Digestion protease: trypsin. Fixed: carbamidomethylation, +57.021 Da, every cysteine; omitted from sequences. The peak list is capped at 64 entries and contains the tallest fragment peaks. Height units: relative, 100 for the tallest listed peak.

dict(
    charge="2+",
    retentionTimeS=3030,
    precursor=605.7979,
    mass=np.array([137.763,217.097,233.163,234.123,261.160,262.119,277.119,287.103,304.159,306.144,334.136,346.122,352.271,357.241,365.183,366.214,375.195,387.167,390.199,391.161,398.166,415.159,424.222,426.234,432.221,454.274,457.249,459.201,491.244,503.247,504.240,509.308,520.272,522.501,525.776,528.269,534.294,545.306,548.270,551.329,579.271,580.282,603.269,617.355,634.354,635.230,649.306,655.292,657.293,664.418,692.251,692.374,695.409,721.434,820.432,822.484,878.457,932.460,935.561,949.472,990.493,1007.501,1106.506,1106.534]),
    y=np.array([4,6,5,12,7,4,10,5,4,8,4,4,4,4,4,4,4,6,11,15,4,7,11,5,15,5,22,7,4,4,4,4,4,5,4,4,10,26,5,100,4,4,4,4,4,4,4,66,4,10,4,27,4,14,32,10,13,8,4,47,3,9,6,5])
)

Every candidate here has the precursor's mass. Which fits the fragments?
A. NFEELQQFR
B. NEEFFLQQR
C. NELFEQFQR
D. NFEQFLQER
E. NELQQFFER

Best fit: D
Matches (b and y ions) = 4 for A, 0 for B, 1 for C, 8 for D and 1 for E.

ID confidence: 99%
Fragment assignments: a2 234.123; b2 262.119; y2 304.159; b3 391.161; y3 432.221; y4 545.306; y5 692.374; y6 820.432; y7 949.472